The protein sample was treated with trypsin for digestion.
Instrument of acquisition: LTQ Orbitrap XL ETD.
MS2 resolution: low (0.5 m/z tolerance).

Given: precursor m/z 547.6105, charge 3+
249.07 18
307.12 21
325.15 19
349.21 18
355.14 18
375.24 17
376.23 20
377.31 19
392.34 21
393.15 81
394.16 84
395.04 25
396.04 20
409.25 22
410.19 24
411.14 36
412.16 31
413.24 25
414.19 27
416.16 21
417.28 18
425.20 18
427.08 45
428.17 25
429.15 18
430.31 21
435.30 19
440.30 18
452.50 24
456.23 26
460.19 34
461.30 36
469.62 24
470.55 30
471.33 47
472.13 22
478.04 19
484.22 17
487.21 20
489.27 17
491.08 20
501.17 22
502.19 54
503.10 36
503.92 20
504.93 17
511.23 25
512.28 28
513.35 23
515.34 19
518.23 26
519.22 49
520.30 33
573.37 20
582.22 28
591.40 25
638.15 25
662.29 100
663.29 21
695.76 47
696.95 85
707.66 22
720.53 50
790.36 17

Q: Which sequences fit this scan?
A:
1. [Gln->pyro-Glu]-QHTQLFLQHYQSK 90%

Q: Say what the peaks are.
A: [(662.29, "y5"), (696.95, "y11^2"), (582.22, "y9^2"), (591.40, "b5"), (452.50, "y7^2"), (663.29, "y5 isotope"), (249.07, "b2"), (790.36, "y6")]

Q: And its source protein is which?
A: ATPase alpha subunit (TCDM_07023, V5AVB0), residues 545 to 557.

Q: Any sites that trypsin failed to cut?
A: The peptide contains none.

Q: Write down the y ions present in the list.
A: y5, y6, y7, y9 and y11.

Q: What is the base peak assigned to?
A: The m/z 662.29 peak is y5, meaning the last 5 residues (HYQSK), charge 1+.